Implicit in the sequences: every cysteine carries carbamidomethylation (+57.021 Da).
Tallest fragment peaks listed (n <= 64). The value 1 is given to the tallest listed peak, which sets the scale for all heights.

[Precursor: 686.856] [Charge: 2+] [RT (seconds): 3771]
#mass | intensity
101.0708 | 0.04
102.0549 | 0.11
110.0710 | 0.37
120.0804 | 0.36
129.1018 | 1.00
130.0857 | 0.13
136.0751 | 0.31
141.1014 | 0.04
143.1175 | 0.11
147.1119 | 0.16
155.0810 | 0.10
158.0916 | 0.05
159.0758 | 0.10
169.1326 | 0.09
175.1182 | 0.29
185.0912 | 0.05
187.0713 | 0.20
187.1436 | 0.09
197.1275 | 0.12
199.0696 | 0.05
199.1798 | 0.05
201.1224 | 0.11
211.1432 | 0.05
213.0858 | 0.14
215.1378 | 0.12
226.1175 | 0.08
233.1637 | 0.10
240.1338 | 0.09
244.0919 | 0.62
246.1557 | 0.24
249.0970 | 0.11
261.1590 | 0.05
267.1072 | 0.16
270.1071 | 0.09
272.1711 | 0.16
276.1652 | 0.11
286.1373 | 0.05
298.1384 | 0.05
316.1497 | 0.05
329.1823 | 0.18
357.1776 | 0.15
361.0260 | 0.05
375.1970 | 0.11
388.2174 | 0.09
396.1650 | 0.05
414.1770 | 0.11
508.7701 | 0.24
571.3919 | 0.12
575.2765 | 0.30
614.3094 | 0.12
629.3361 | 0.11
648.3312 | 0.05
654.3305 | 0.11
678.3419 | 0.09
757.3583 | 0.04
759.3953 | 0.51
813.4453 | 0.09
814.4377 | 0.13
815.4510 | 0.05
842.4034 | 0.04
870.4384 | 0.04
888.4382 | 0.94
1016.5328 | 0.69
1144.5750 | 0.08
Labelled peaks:
mz,ion
175.1182,y1
246.1557,y2
375.1970,y3
575.2765,y5
759.3953,y7
888.4382,y8
1016.5328,y9
508.7701,y9^2+
629.3361,y12^2+
187.0713,b2
244.0919,b3
357.1776,b4
614.3094,b6
158.0916,y1-NH3
159.0758,a2
329.1823,a4
678.3419,prec-NH3^2+
102.0549,E immonium
Best match: DAGIKEAIAEEAR
Confidence: confident, 99%
Molecular formula: C57H97N17O22 | Monoisotopic mass: 1371.6994 Da | Backbone bonds with an ion: 10 of 12 | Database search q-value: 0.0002 | Taxon: Mytilus edulis | Order not shown by the fragments: A7-I8, A9-E10

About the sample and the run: Sample: Mytilus edulis. Conditions of this sample: material: digestive gland mitochondria; extract: phosphoprotein enrichment; treatment: hypoxia-reoxygenation (10 min anoxia, 15 min reoxygenation). The digest was prepared with trypsin. Tandem mass spectra were obtained on Q Exactive.